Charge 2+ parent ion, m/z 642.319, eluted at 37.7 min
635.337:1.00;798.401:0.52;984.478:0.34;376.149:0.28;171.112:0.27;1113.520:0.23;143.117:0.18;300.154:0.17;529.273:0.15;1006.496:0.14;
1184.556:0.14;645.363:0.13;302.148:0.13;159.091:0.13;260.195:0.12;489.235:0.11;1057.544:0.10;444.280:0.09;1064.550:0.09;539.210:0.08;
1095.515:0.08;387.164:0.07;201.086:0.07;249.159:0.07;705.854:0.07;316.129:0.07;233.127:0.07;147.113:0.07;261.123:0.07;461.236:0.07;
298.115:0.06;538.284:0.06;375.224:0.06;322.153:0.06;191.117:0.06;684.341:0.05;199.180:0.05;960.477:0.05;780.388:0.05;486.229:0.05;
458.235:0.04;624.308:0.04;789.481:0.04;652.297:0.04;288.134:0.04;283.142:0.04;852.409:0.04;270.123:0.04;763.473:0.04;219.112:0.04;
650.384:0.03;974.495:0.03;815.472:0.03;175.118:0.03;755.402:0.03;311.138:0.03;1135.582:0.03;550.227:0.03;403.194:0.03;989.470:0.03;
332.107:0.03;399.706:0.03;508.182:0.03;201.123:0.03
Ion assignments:
  143.117 a2
  147.113 y1
  159.091 W immonium
  171.112 b2
  201.086 internal-AE
  233.127 internal-YP-28
  260.195 y2
  261.123 internal-YP
  288.134 internal-EW-28
  298.115 internal-EW-18
  300.154 b3
  316.129 internal-EW
  375.224 y3
  376.149 internal-PYD
  387.164 internal-AEW
  399.706 y6^2
  458.235 a4
  486.229 b4
  489.235 internal-PYDI
  538.284 y4
  539.210 internal-YPYD
  550.227 internal-AEWY
  635.337 y5
  780.388 y6-18
  798.401 y6
  984.478 y7
  1095.515 y8-18
  1113.520 y8
  1184.556 y9
Best hit: VAEWYPYDIK [0.99]
Modified residues: none; Monoisotopic mass: 1282.6234 Da; Bond coverage: 9 of 9; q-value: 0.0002; Measured neutral mass: 1282.623 Da; Order taken from the database: none

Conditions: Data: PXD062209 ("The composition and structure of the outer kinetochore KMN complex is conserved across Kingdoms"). The sample analysed here came from Arabidopsis thaliana. Conditions of this sample: material: cell suspension culture; extract: GSrhino affinity purification, on-bead digest. The protein sample was treated with trypsin for digestion. Measurements were performed with Q Exactive as the instrument.